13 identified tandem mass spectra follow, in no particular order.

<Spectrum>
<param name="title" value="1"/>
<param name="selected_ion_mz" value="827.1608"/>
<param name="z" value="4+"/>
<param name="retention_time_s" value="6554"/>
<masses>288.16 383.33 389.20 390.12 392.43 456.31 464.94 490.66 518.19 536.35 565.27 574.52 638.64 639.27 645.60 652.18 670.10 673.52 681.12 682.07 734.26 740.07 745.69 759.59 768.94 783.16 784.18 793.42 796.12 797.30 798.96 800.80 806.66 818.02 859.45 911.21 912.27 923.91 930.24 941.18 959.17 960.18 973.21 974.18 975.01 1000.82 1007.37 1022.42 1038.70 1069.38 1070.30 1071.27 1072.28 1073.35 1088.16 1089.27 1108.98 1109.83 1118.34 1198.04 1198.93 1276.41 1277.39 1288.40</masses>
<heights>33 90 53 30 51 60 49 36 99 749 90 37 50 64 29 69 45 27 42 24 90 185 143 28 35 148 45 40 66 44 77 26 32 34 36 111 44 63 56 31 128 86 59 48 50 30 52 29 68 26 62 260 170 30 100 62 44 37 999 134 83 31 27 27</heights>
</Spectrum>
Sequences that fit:
1. (tmt)-AGGGPTLQC(cam)PPPSSPEIAASLEYDYETIR (very likely)
Theoretical neutral mass: 3304.6125 Da | Protein's organism: Mus musculus | Stretches of unproven order: A1-T6, P11-A19, S20-L21, I28-R29
What each peak is:
288.16: y2 +IR
389.20: y3 +T
518.19: y4 +E
681.12: y5 +Y
796.12: y6 +D
959.17: y7 +Y
1088.16: y8 +E
1288.40: y10 +SL
1069.38: y19²⁺
1118.34: y20²⁺ +P
1198.04: y21²⁺ +C(cam)
670.10: b6
783.16: b7 +L
911.21: b8 +Q
1071.27: b9 +C(cam)
536.35: b9²⁺
941.18: y7-H2O
1070.30: y8-H2O
652.18: b6-H2O
682.07: y5 M+1
784.18: b7 M+1
797.30: y6 M+1
912.27: b8 M+1
960.18: y7 M+1
1072.28: b9 M+1
1089.27: y8 M+1

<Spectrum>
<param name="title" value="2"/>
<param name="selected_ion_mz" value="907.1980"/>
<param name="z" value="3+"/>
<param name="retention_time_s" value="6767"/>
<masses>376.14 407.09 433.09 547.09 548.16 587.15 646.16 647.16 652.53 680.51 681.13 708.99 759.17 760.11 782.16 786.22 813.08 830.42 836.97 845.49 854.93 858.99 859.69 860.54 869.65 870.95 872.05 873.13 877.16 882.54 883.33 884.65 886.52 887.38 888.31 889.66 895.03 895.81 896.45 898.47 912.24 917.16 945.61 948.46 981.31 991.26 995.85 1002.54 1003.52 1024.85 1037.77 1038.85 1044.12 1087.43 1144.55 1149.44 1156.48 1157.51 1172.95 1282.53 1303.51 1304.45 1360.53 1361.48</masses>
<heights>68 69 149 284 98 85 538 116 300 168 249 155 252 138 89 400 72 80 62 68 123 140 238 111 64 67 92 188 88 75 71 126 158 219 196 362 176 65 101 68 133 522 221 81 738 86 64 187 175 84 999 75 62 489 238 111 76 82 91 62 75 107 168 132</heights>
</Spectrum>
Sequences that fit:
1. (tmt)-K(tmt)PEVPFFGPLFDGAIVNGK(tmt) (near certain)
Theoretical neutral mass: 2718.5717 Da | Protein's organism: Mus musculus | Stretches of unproven order: P2-E3, P5-F6, P9-L10
What each peak is:
376.14: y1 +K(tmt)
433.09: y2 +G
547.09: y3 +N
646.16: y4 +V
759.17: y5 +I
830.42: y6 +A
887.38: y7 +G
1149.44: y9 +FD
708.99: y12²⁺ +GPL
782.16: y13²⁺ +F
587.15: b1 +(tmt)-K(tmt)
407.09: b3²⁺ +PE
912.24: b4 +V
1156.48: b6 +PF
1303.51: b7 +F
652.53: b7²⁺
1360.53: b8 +G
786.22: b10²⁺ +PL
859.69: b11²⁺ +F
917.16: b12²⁺ +D
945.61: b13²⁺ +G
981.31: b14²⁺ +A
1037.77: b15²⁺ +I
1087.43: b16²⁺ +V
1172.95: b18²⁺ +NG
680.51: y11²⁺ or b8²⁺
548.16: y3 M+1
647.16: y4 M+1
760.11: y5 M+1
1361.48: b8 M+1

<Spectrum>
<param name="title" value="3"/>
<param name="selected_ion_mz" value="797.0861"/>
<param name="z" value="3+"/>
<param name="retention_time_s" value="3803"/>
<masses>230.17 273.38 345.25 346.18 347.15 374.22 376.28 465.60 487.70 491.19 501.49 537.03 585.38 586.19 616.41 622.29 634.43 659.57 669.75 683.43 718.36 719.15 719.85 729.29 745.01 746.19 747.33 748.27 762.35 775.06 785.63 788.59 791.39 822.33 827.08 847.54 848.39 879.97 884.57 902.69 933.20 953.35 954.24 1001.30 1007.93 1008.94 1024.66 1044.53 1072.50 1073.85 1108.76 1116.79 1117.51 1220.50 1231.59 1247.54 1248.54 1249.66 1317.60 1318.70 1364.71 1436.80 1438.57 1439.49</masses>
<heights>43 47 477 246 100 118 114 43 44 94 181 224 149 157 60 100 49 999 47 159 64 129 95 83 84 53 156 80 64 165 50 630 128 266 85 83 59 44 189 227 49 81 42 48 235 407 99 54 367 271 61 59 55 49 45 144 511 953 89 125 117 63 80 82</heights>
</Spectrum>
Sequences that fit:
1. (tmt)-RQSESIAAPPVASEDMDK(tmt) (near certain)
Theoretical neutral mass: 2388.2361 Da | Protein's organism: Mus musculus | Stretches of unproven order: R1-A7, P10-V11
What each peak is:
376.28: y1 +K(tmt)
491.19: y2 +D
622.29: y3 +M
953.35: y6 +SED
1024.66: y7 +A
1220.50: y9 +PV
1317.60: y10 +P
659.57: y10²⁺
501.49: b7²⁺
1072.50: b8 +A
537.03: b8²⁺
585.38: b9²⁺ +P
683.43: b11²⁺ +PV
1436.80: b12 +A
719.15: b12²⁺
762.35: b13²⁺ +S
827.08: b14²⁺ +E
884.57: b15²⁺ +D
1007.93: b17²⁺ +MD
1044.53: a8
791.39: p-H2O³⁺
954.24: y6 M+1

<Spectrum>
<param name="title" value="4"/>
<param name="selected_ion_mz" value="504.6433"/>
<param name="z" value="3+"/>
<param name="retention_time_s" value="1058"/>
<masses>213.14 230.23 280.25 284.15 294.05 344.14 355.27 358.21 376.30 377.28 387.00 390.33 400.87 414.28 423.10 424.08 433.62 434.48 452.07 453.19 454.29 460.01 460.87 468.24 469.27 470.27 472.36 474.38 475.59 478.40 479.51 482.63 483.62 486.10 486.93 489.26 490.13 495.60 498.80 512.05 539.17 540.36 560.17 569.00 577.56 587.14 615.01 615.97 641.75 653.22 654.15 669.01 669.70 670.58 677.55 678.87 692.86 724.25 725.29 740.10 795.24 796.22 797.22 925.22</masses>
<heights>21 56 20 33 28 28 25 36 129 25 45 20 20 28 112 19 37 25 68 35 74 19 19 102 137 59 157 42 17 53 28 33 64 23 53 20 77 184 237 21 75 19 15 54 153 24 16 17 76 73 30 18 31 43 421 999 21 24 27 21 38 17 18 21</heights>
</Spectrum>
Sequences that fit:
1. (tmt)-K(tmt)QGYSNK(tmt) (near certain)
Theoretical neutral mass: 1510.9076 Da | Protein's organism: Mus musculus | Stretches of unproven order: K1-Y4
What each peak is:
376.30: y1 +K(tmt)
577.56: y3 +SN
468.24: b4²⁺
512.05: b5²⁺ +S
569.00: b6²⁺ +N
472.36: y2-H2O
498.80: p-H2O³⁺
377.28: y1 M+1

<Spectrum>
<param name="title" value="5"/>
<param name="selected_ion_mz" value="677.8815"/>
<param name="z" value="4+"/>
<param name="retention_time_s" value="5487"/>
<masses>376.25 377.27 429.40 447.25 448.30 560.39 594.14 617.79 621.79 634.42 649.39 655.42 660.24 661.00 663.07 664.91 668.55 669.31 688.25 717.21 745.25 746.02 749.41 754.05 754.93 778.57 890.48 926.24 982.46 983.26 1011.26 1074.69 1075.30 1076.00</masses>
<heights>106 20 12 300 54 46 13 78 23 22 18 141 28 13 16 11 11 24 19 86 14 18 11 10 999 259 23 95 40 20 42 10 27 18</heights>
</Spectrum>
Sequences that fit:
1. (tmt)-IIDWK(tmt)EDC(cam)NFALGQLAK(tmt) (very likely)
Theoretical neutral mass: 2707.4976 Da | Protein's organism: Mus musculus | Stretches of unproven order: I1-F10
What each peak is:
376.25: y1 +K(tmt)
447.25: y2 +A
560.39: y3 +L
890.48: b10²⁺
926.24: b11²⁺ +A
982.46: b12²⁺ +L
1011.26: b13²⁺ +G
1075.30: b14²⁺ +Q
377.27: y1 M+1
448.30: y2 M+1

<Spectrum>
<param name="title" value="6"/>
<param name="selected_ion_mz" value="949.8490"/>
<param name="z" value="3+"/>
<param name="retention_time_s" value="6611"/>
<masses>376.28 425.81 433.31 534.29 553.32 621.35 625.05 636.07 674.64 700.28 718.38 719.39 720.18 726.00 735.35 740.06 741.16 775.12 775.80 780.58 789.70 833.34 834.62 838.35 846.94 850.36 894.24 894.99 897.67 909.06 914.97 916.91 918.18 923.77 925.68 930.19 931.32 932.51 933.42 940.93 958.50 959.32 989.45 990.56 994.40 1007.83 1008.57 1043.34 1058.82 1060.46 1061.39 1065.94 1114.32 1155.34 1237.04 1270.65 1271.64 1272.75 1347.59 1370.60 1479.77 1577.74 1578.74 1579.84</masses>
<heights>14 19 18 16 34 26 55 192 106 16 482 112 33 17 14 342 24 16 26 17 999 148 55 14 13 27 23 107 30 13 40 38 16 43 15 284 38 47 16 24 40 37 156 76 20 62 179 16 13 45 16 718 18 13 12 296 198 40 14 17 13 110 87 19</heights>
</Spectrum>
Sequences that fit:
1. (tmt)-FSRDDVIGEVMVPLAGVDPSTGK(tmt) (near certain)
Theoretical neutral mass: 2846.5254 Da | Protein's organism: Mus musculus | Stretches of unproven order: F1-D4, V6-E9, P13-L14, V17-D18, S20-K23
What each peak is:
621.35: y4
718.38: y5 +P
932.51: y7 +VD
989.45: y8 +G
1060.46: y9 +A
1270.65: y11 +PL
636.07: y11²⁺
735.35: b4
850.36: b5 +D
625.05: b9²⁺
674.64: b10²⁺ +V
740.06: b11²⁺ +M
1577.74: b12 +V
789.70: b12²⁺
930.19: b15²⁺ +PLA
958.50: b16²⁺ +G
1065.94: b18²⁺ +VD
940.93: y17-H2O²⁺
833.34: y6 or b5-NH3
719.39: y5 M+1
933.42: y7 M+1
1061.39: y9 M+1
1271.64: y11 M+1
1578.74: b12 M+1

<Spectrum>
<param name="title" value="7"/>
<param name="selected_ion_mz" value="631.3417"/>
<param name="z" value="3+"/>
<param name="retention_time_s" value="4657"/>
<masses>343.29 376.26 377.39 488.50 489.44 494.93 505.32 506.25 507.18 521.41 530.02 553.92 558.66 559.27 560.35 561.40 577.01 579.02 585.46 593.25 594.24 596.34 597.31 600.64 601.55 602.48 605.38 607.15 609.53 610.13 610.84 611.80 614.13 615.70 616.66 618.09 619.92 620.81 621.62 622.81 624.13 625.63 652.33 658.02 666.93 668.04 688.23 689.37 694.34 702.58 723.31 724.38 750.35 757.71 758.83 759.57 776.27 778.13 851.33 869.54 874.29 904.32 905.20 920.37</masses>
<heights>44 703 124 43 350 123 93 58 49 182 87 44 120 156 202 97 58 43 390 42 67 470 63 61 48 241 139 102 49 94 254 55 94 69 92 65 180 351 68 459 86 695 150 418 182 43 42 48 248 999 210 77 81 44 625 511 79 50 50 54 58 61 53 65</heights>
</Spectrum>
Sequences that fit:
1. (tmt)-QQWMANQSEALK(tmt) (near certain)
Theoretical neutral mass: 1891.0028 Da | Protein's organism: Mus musculus | Stretches of unproven order: Q1-W3, M4-A5
What each peak is:
376.26: y1 +K(tmt)
489.44: y2 +L
560.35: y3 +A
689.37: y4 +E
610.84: y9²⁺
874.29: b5
494.93: b6²⁺ +N
559.27: b7²⁺ +Q
666.93: b9²⁺ +SE
702.58: b10²⁺ +A
758.83: b11²⁺ +L
658.02: b9-H2O²⁺
625.63: p-H2O³⁺
377.39: y1 M+1
561.40: y3 M+1

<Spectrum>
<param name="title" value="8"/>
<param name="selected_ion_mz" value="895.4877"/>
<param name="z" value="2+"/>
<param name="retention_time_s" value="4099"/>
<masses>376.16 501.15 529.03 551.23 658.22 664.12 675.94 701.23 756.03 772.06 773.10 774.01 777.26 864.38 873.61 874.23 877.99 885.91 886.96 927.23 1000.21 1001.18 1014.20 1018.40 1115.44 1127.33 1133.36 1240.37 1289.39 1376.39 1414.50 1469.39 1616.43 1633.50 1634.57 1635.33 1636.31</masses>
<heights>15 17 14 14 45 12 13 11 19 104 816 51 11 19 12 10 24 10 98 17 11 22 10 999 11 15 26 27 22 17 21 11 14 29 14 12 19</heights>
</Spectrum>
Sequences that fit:
1. (tmt)-LASPLNC(cam)GAWDK(tmt) (very likely)
Theoretical neutral mass: 1788.9598 Da | Protein's organism: Mus musculus | Stretches of unproven order: L1-S3, P4-D11
What each peak is:
1289.39: y9
1414.50: b11

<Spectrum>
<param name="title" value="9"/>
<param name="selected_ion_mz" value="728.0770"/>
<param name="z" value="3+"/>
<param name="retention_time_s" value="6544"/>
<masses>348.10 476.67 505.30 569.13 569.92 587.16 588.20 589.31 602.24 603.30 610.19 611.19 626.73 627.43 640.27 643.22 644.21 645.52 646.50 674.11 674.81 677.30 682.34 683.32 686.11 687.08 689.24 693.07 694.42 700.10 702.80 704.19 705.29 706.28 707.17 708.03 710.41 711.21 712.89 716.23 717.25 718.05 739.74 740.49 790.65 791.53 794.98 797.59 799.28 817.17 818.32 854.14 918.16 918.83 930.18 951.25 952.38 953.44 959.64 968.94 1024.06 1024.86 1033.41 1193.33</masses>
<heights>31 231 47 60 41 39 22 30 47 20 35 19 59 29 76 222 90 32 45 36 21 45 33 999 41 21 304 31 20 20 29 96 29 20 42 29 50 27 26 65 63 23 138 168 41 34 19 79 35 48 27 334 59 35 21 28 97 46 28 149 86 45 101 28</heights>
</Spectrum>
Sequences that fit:
1. (tmt)-AGATIPLVGQDIIDLQTEV (near certain)
Theoretical neutral mass: 2181.2096 Da | Protein's organism: Mus musculus | Stretches of unproven order: A1-I5, P6-V8, G9-I12
What each peak is:
348.10: y3 +TEV
589.31: y5 +LQ
704.19: y6 +D
817.17: y7 +I
643.22: b5
952.38: b8 +PLV
476.67: b8²⁺
683.32: b12²⁺
739.74: b13²⁺ +I
854.14: b15²⁺ +DL
968.94: b17²⁺ +QT
1033.41: b18²⁺ +E
799.28: y7-H2O
1024.06: b18-H2O²⁺
644.21: b5 M+1
705.29: y6 M+1
818.32: y7 M+1
953.44: b8 M+1

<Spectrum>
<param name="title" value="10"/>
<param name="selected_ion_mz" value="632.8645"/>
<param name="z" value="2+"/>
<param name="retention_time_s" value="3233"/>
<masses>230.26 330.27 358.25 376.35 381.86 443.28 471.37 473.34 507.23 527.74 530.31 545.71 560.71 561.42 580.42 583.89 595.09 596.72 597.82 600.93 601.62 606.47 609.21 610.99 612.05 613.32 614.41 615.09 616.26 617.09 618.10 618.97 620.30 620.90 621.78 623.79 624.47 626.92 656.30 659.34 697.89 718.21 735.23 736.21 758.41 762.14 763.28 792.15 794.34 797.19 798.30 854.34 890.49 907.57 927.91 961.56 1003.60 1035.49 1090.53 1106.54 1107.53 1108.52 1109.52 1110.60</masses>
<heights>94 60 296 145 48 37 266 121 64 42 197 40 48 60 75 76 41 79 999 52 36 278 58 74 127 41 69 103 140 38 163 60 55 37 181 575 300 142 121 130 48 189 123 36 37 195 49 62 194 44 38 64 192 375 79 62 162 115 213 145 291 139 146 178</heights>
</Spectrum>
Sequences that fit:
1. (tmt)-QIYQQLSR (near certain)
Theoretical neutral mass: 1263.7138 Da | Stretches of unproven order: Y3-Q5
What each peak is:
794.34: y6
907.57: y7 +I
358.25: b1 +(tmt)-Q
471.37: b2 +I
890.49: b5 +YQQ
1003.60: b6 +L
1090.53: b7 +S
613.32: y5-H2O
614.41: y5-NH3
616.26: b3-H2O
330.27: a1
443.28: a2
606.47: a3
623.79: p-H2O²⁺
617.09: b3-H2O M+1

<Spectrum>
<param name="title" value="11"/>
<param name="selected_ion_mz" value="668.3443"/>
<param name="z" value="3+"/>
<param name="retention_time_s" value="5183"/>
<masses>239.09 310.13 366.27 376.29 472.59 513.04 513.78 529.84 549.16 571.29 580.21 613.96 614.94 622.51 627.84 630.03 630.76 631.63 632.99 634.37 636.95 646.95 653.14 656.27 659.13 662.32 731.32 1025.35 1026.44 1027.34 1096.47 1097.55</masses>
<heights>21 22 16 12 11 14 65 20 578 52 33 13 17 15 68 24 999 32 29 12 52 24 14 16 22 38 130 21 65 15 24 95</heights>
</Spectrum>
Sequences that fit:
1. (tmt)-WLHDYNTLPGSSIDR (very likely)
Theoretical neutral mass: 2002.0111 Da | Protein's organism: Mus musculus | Stretches of unproven order: W1-T7, P9-R15
What each peak is:
731.32: y7
580.21: b7²⁺
636.95: b8²⁺ +L
571.29: b7-H2O²⁺
627.84: b8-H2O²⁺

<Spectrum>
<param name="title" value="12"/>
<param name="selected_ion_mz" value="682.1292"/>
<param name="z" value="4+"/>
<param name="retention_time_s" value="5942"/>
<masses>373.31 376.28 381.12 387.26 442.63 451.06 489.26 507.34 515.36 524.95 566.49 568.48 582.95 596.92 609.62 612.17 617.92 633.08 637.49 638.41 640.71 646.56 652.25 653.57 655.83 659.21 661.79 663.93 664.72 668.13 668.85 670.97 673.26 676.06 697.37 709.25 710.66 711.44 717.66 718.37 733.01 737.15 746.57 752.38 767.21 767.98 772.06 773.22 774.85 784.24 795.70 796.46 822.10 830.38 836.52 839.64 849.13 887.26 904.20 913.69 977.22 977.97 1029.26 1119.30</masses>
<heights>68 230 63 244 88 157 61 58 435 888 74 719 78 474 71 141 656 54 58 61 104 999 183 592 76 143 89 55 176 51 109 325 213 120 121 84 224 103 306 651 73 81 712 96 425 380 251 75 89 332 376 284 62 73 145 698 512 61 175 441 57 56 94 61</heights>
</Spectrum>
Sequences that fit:
1. (tmt)-AVTTGLQEYVEAVSFQHFIK(tmt) (near certain)
Theoretical neutral mass: 2724.4892 Da | Protein's organism: Mus musculus | Stretches of unproven order: A1-G5, F15-F18
What each peak is:
376.28: y1 +K(tmt)
489.26: y2 +I
524.95: y6²⁺
568.48: y7²⁺ +S
617.92: y8²⁺ +V
653.57: y9²⁺ +A
718.37: y10²⁺ +E
767.21: y11²⁺ +V
849.13: y12²⁺ +Y
566.49: y12³⁺
913.69: y13²⁺ +E
652.25: y14³⁺ +Q
659.21: b5
646.56: b10²⁺
746.57: b12²⁺ +EA
795.70: b13²⁺ +V
839.64: b14²⁺ +S
1119.30: b18²⁺
637.49: b10-H2O²⁺
904.20: b15-H2O²⁺

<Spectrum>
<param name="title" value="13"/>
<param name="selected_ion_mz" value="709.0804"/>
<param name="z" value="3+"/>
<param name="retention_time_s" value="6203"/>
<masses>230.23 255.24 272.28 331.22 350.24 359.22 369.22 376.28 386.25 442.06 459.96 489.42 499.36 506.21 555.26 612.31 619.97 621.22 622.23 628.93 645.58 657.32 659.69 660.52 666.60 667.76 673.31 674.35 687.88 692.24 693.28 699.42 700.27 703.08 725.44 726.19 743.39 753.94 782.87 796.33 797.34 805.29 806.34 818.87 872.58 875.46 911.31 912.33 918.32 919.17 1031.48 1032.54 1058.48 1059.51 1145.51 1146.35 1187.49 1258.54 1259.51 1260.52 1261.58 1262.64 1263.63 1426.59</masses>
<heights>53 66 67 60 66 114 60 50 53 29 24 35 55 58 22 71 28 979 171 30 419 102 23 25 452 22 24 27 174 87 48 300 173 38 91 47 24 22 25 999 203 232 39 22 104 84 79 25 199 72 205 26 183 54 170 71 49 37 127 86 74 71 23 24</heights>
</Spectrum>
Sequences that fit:
1. (tmt)-SQGLQEPTGEGLPLLK(tmt) (very likely)
Theoretical neutral mass: 2124.2196 Da | Protein's organism: Mus musculus | Stretches of unproven order: S1-Q5, P7-E10, P13-L14
What each peak is:
376.28: y1 +K(tmt)
489.42: y2 +L
699.42: y4 +PL
350.24: y4²⁺
692.24: y11²⁺
743.39: b5
872.58: b6 +E
628.93: b10²⁺
657.32: b11²⁺ +G
1426.59: b12 +L
818.87: b14²⁺ +PL
875.46: b15²⁺ +L
359.22: y1-NH3
725.44: b5-H2O
619.97: b10-H2O²⁺
700.27: y4 M+1

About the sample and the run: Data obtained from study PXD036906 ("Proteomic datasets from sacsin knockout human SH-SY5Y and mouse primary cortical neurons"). The sample was sourced from Mus musculus. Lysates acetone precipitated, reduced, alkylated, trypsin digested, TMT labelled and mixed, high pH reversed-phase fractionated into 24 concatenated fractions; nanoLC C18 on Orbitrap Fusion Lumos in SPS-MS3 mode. Protease: trypsin. Method used for fragmentation: CID. The fragment scans are low resolution (about ±0.5 m/z).